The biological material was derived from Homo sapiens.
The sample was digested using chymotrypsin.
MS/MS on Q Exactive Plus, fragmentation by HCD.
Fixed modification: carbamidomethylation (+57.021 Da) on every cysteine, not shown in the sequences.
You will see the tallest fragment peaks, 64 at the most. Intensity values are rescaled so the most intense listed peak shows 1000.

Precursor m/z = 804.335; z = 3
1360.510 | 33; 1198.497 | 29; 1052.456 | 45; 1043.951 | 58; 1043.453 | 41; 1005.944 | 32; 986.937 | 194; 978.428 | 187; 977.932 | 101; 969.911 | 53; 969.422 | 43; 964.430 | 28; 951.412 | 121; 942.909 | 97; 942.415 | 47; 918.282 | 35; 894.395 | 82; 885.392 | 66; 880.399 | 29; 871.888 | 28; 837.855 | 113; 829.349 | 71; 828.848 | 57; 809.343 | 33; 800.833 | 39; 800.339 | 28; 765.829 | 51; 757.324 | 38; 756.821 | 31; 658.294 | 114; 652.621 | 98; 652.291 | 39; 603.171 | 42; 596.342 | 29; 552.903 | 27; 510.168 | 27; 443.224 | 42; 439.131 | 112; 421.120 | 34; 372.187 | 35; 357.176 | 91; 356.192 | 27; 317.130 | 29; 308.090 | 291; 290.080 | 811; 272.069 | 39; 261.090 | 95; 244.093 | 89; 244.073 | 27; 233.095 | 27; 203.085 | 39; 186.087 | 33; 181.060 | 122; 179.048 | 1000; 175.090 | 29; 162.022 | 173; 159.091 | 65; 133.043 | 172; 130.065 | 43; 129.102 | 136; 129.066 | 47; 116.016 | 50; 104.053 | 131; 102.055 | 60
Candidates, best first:
1. QDIKKPDCDDWESGLNAMEC: 0.99
PTMs: only the fixed ones
Theoretical neutral mass: 2409.9875 Da
Share of listed intensity explained: 79%
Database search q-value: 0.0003
Protein: Ferritin heavy chain (FTH1, P02794)
Position in protein: 84-103
Taxon: Homo sapiens
Termini: one end was not made by the enzyme
Residues whose order the peaks leave open: Q1-D2, K4-E12
Assigned peaks: imm(E) (102.055) | imm(M) (104.053) | imm(C(cam)) (133.043) | imm(W) (159.091) | int AM-CO (175.090) | y1 (179.048) | int NA (186.087) | int AM (203.085) | int ME-CO (233.095) | b2 (244.093) | int ME (261.090) | y2-H2O (290.080) | y2 (308.090) | int NAM (317.130) | int GLNA (356.192) | b3 (357.176) | int SGLN (372.187) | y3-H2O (421.120) | y3 (439.131) | y4 (510.168) | b5-NH3 (596.342) | int PDCDD (603.171) | b12-H2O²⁺ (756.821) | b12-H2O²⁺ 13C (757.324) | b12²⁺ (765.829) | b13-H2O²⁺ (800.339) | b13-NH3²⁺ (800.833) | b13²⁺ (809.343) | b14-H2O²⁺ (828.848) | b14-NH3²⁺ (829.349) | b14²⁺ (837.855) | b15-H2O²⁺ (885.392) | b15²⁺ (894.395) | b16-H2O²⁺ (942.415) | b16-NH3²⁺ (942.909) | b16²⁺ (951.412) | b17-H2O²⁺ (977.932) | b17-NH3²⁺ (978.428) | b17²⁺ (986.937) | b18-H2O²⁺ (1043.453) | b18-NH3²⁺ (1043.951) | b18²⁺ (1052.456) | b10-NH3 (1198.497)